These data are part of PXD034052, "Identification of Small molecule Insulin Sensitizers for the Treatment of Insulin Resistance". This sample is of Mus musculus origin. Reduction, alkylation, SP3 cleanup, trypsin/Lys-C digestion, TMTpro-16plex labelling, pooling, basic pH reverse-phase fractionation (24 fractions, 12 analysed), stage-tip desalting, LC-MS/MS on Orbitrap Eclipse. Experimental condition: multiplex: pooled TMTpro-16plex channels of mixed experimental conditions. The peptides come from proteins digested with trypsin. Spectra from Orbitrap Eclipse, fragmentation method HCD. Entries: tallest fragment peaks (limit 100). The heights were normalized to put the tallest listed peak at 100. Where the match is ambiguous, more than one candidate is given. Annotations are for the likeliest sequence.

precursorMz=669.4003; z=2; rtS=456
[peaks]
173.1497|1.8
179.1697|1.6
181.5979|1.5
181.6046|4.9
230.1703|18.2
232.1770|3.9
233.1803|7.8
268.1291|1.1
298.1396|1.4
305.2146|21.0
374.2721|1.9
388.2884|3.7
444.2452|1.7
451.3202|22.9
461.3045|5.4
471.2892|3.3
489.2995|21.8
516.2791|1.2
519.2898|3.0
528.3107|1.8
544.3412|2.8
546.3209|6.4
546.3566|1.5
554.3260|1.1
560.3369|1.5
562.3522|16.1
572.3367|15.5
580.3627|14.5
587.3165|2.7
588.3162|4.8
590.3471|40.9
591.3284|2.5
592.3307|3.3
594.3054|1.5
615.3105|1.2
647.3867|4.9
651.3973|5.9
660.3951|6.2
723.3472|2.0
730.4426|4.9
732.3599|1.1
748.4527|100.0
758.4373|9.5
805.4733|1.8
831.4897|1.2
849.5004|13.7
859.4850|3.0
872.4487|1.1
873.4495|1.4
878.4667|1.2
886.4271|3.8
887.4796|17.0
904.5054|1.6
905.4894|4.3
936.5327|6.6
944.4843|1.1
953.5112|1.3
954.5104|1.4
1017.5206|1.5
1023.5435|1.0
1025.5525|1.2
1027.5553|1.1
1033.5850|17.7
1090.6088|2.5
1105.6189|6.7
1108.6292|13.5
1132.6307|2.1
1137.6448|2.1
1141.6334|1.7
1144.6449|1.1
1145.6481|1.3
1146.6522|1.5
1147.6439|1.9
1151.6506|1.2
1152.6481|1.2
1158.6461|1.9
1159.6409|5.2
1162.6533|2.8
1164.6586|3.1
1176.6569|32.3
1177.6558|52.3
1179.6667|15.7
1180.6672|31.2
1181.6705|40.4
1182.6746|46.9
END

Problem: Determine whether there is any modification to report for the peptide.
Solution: Yes, namely a TMTpro tag on the N-terminus and a TMTpro tag on K7.

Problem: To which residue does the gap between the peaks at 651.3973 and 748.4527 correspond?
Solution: The residue mass of proline (P) is 97.0528, which matches the gap of 97.0554.

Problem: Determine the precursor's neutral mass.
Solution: 1336.786 Da, which is the difference m/z − 1.00728 multiplied by 2.

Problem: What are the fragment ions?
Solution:
y1 451.3202
y2 580.3627
y3 651.3973
y4 748.4527
y5 849.5004
y6 936.5327
b2 489.2995
b3 590.3471
b5 758.4373
b6 887.4796
y4-H2O 730.4426
y5-H2O 831.4897
b2-H2O 471.2892
b3-H2O 572.3367
a1 374.2721
a2 461.3045
a3 562.3522
a6 859.4850
p-H2O++ 660.3951
int. PAE 298.1396
cleaved tag 305.2146

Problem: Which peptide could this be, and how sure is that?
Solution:
* [TMTpro]-PSTPAEK[TMTpro], probability 99%

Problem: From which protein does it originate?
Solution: Calpastatin (Cast, P51125), residues 465 to 471.

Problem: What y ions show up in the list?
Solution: y1, y2, y3, y4, y5 and y6.

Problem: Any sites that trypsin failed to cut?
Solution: No.

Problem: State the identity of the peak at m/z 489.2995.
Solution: The ion observed at m/z 489.2995 is b2. It represents the first 2 residues (PS), charge 1+.